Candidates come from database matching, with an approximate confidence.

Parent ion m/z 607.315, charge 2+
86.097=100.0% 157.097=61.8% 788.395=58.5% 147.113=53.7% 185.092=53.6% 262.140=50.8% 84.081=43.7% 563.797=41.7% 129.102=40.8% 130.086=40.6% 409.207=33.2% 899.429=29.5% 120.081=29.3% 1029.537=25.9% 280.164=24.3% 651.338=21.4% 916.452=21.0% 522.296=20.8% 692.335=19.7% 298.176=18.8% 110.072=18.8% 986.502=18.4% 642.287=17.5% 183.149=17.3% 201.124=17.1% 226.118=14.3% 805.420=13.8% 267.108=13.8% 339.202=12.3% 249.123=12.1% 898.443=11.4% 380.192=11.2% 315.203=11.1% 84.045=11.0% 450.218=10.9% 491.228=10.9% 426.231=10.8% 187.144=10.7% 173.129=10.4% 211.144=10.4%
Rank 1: SPLQHELFDK 99%
Formula: C55H84N14O17
Monoisotopic mass: 1212.6139 Da
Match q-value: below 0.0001
From protein: Polymerase (DNA-directed), delta interacting protein 2, isoform B (POLDIP2, Q8IPQ6)
Taxon: Drosophila melanogaster
Fragment ions: 84.045 is imm. E-H2O | 84.081 is imm. K-NH3 | 86.097 is imm. L/I | 110.072 is imm. H | 120.081 is imm. F | 129.102 is y1-H2O | 130.086 is y1-NH3 | 147.113 is y1 | 157.097 is a2 | 183.149 is internal-PL-CO | 185.092 is b2 | 211.144 is internal-PL | 262.140 is y2 | 267.108 is internal-HE | 280.164 is b3-H2O | 298.176 is b3 | 339.202 is internal-PLQ | 380.192 is internal-HEL | 409.207 is y3 | 426.231 is b4 | 450.218 is y7-NH3 2+ | 522.296 is y4 | 563.797 is y9 2+ | 651.338 is y5 | 692.335 is b6 | 788.395 is y6 | 805.420 is b7 | 898.443 is y7-H2O | 899.429 is y7-NH3 | 916.452 is y7 | 1029.537 is y8

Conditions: Sampled organism(s): Drosophila melanogaster. Sample conditions: material: flight muscle. Proteins were cut into peptides with trypsin. The peptide ions were fragmented by HCD; the mass spectrometer was Q Exactive HF.